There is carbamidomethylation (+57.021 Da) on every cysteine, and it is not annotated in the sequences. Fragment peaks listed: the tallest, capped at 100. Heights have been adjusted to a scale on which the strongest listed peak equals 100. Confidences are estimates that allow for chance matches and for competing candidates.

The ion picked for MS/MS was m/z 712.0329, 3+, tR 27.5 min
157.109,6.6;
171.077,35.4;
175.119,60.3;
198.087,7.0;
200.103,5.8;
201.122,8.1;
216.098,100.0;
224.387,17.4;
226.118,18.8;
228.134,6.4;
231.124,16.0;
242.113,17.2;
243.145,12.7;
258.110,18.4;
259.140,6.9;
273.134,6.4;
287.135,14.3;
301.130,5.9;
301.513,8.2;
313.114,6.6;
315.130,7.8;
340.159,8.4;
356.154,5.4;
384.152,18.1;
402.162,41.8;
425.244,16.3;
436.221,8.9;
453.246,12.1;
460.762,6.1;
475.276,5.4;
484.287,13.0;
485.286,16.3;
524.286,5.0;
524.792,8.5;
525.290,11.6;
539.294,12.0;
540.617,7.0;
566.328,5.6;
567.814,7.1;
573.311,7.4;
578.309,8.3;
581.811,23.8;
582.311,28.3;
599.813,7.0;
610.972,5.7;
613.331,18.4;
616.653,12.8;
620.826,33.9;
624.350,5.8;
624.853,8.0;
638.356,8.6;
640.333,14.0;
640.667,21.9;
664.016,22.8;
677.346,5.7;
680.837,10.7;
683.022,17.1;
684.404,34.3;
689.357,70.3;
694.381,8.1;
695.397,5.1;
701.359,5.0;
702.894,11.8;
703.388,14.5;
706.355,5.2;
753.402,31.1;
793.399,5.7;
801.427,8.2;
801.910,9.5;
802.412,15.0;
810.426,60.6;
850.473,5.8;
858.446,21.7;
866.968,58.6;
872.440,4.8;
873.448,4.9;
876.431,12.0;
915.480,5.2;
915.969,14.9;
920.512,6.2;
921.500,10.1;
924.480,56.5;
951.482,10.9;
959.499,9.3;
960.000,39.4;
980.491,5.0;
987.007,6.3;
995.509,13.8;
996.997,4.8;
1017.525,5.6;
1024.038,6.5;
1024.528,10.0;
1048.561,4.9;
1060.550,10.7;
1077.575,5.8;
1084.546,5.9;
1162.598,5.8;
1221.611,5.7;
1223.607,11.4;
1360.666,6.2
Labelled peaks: 175.119 (y1+), 1077.575 (y9+), 539.294 (y9++), 620.826 (y10++), 689.357 (y11++), 753.402 (y12++), 810.426 (y13++), 866.968 (y14++), 924.480 (y15++), 960.000 (y16++), 640.333 (y16+++), 995.509 (y17++), 664.016 (y17+++), 1024.038 (y18++), 683.022 (y18+++), 216.098 (b3+), 287.135 (b4+), 402.162 (b5+), 980.491 (b18++), 157.109 (y1-H2O+), 959.499 (y8-NH3+), 1060.550 (y9-NH3+), 1223.607 (y10-NH3+), 1360.666 (y11-NH3+), 680.837 (y11-NH3++), 801.910 (y13-NH3++), 915.480 (y15-H2O++), 915.969 (y15-NH3++), 951.482 (y16-NH3++), 987.007 (y17-NH3++), 198.087 (b3-H2O+), 384.152 (b5-H2O+), 876.431 (b9-H2O+), 259.140 (a4+), 706.355 (parent-NH3+++), 200.103 (internal-GAA), 228.134 (internal-IN), 243.145 (internal-NK), 258.110 (internal-AAD), 273.134 (internal-HY-CO), 301.130 (internal-HY), 315.130 (internal-GAAD), 640.667 (y16+++ isotope), 802.412 (y13-NH3++ isotope)
Best candidate: SGAADINKHYTTGPNYLRR - almost certain
PTMs: none
Molecular formula: C92H144N30O29
Matched intensity: 61%
Cleavages seen: 11 of 18
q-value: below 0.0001

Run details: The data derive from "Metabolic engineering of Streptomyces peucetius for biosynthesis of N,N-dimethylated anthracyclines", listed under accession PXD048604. The sample was sourced from Streptomyces peucetius subsp. caesius. Biomass lysed in SDS buffer, chloroform-methanol precipitation, RapiGest, DTT/iodoacetamide, trypsin digestion, StageTip C18 desalting; nanoLC (HSS T3 C18) on Q Exactive HF, positive DDA, MaxQuant LFQ. The peptides result from digestion with trypsin. Fragmentation: HCD; instrument: Q Exactive HF.